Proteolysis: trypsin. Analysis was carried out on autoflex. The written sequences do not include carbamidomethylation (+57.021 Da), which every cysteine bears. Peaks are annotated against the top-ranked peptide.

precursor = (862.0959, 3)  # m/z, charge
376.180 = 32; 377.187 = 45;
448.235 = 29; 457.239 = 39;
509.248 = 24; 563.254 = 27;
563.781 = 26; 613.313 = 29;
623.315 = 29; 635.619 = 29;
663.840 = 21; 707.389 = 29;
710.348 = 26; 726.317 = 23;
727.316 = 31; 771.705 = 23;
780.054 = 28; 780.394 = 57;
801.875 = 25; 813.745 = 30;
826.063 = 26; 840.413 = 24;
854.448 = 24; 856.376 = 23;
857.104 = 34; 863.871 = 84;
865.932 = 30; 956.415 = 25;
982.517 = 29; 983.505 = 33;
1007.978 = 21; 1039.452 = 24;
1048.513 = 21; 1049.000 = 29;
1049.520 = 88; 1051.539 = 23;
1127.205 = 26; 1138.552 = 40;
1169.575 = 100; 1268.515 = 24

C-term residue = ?
K (lysine).

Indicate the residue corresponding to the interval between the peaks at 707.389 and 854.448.
Gap of 147.059 observed, consistent with residue mass 147.068 for phenylalanine (F).

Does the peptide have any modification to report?
No modification to report.

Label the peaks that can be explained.
y19++ 1169.58
y19+++ 13C 780.39
y3+ 457.24
b3+ 376.18
b15++ 865.93
y5+ 707.39
y7+ 982.52
y19+++ 780.05
b10++ 563.78
y6+ 854.45
b12++ 663.84
b17++ 1007.98
y17++ 1048.51

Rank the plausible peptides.
FVEIGAHKDELSFEQFHLFYK (confidence 0.99)